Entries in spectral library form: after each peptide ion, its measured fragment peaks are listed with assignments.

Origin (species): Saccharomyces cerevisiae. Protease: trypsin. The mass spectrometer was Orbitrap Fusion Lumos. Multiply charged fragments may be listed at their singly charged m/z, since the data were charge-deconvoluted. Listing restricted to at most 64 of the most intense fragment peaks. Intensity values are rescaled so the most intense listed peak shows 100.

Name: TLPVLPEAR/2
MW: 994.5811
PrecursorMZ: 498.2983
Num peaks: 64
185.165 3
186.088 3
187.144 37 a2
193.098 3
197.129 32 b2-H2O
199.181 4
201.124 3
205.065 3
215.139 10 b2
219.150 6
225.099 3
226.155 4
227.176 4
228.135 6
233.092 2
240.135 3
244.166 29
246.157 13 y2
246.182 8
254.078 4
270.109 4
280.093 4
297.119 6
298.104 9
304.132 3
310.213 11 int. LPV
314.155 4
322.140 3
332.161 4
341.219 8
343.198 5
357.197 3
360.225 14
365.183 9
367.162 4
383.191 26
385.192 21
393.178 3
411.187 2
435.225 3
439.204 2
453.259 5
453.775 10
455.226 3 y4-NH3
470.280 5
472.253 45 y4
473.309 21
506.262 2
585.337 48 y5
586.394 34
588.373 3
678.355 4
684.405 17 y6
690.417 5
691.421 8
699.479 10
719.411 6
748.338 13
781.458 100 y7
788.419 3
810.508 13
834.441 6
890.498 9
935.521 9
Confidence in the match: very high

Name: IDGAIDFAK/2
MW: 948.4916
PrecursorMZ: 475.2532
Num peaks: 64
183.113 12
187.072 1
198.088 1
199.072 2
199.181 6
200.140 2 y2-H2O
201.124 24 a2
217.137 3
218.150 10 y2
219.113 1 int. FA
229.119 22 b2
235.108 2 int. DF-CO
242.150 2 int. GAI
244.093 10 int. DGA
260.198 1
263.103 2 int. DF
286.141 8 b3
300.155 2 int. AID
311.172 8
320.125 1
329.183 4 a4
334.142 2 int. DFA
339.167 2 b4-H2O
346.141 2
357.178 11 b4
362.186 1
365.219 26 y3
376.188 3 int. IDF
383.193 1
386.216 2
391.162 6
393.225 2
447.225 2 int. AIDF
454.194 3
459.225 2
462.199 5
462.237 1 y4-H2O
472.205 6
480.246 24 y4
504.246 4
506.189 4
523.274 2
530.263 1
547.288 1
574.253 1
575.284 3
575.330 5
577.227 3
591.279 2
593.332 20 y5
601.261 2
618.285 4
619.280 6
648.383 1
664.368 7 y6
672.301 1
690.310 3
700.409 1
704.369 1 y7-NH3
721.389 78 y7
723.374 2
731.369 2
818.404 15 y8-H2O
836.416 100 y8
Confidence in the match: very high

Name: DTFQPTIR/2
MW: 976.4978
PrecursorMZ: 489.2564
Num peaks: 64
183.150 2
185.092 3
187.144 1 int. TI-CO
189.087 15 a2
197.129 1 int. TI-H2O
199.072 5 b2-H2O
201.088 1
201.124 2
213.087 2
215.140 2 int. TI
217.082 9 b2
217.134 2
221.129 3 int. TF-CO
226.119 2 int. QP
226.155 4
229.155 2
233.165 1
237.124 1
243.656 2 y4^2+
244.130 1
249.124 1 int. TF
259.108 2
261.157 3
276.135 14 int. FQ
277.119 2
285.135 2
298.680 4 y5-H2O^2+
304.162 3
314.151 2
318.146 5
328.130 5
346.140 11 b3-H2O
364.151 1 b3
372.707 2 y6-NH3^2+
381.178 2
389.252 2 y3
408.225 2
418.996 2
425.146 3
442.278 2
468.294 3 y4-H2O
469.278 5 y4-NH3
471.257 5
472.242 9
480.252 1 precursor-H2O^2+
486.304 100 y4
579.326 1
596.353 4 y5-H2O
597.337 12 y5-NH3
604.343 2
614.363 26 y5
619.269 4
664.350 1
716.324 2
744.405 3 y6-NH3
761.431 32 y6
766.338 6
778.410 4
852.506 13
863.391 8
872.459 2
1077.654 3
1277.774 1
1374.823 7
Confidence in the match: very high